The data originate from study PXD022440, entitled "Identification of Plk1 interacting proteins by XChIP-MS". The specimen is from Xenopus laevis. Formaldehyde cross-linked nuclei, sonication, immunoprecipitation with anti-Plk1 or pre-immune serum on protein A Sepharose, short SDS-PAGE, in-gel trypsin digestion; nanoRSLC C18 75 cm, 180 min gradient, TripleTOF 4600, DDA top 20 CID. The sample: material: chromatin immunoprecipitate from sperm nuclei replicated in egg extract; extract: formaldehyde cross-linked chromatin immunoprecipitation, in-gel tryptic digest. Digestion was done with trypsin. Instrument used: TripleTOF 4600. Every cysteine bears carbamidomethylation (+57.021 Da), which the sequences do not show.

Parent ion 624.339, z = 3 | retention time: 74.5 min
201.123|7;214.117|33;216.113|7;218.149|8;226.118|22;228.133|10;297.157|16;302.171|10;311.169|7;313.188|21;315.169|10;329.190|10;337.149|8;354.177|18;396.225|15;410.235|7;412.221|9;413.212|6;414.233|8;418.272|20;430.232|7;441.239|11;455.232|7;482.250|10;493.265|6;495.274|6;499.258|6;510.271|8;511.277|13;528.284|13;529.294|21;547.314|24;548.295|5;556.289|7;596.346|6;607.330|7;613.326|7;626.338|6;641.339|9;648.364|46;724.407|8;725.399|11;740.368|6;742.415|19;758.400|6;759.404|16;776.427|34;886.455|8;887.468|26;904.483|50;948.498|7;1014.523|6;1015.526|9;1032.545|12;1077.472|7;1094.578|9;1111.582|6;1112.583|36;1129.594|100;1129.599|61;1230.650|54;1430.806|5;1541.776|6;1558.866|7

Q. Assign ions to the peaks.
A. 218.15: y2 +AK, 418.27: y4 +SI, 547.31: y5 +E, 648.36: y6 +T, 776.43: y7 +Q, 904.48: y8 +Q, 1032.55: y9 +Q, 1129.59: y10 +P, 1230.65: y11 +T, 214.12: b2 +NV, 313.19: b3 +V, 528.28: b5 +QS, 742.42: b7 +IT, 201.12: y2-17, 529.29: y5-18, 758.40: y7-18, 759.40: y7-17, 886.46: y8-18, 887.47: y8-17, 1014.52: y9-18, 1015.53: y9-17, 1111.58: y10-18, 1112.58: y10-17, 556.29: y10-18(2+), 1541.78: y14-17, 510.27: b5-18, 724.41: b7-18, 725.40: b7-17, 297.16: internal VQS-18, 315.17: internal VQS, 430.23: internal QSIT, 455.23: internal TPQQ

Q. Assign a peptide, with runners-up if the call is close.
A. NVVQSITPQQQTESIAK, 0.99

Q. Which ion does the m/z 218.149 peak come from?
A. That's y2 at m/z 218.149, in other words the last 2 residues (AK), charge 1+.

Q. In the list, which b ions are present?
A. b2, b3, b5 and b7.

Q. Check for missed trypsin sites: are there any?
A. Count: 0.

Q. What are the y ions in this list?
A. y2, y4, y5, y6, y7, y8, y9, y10 and y11.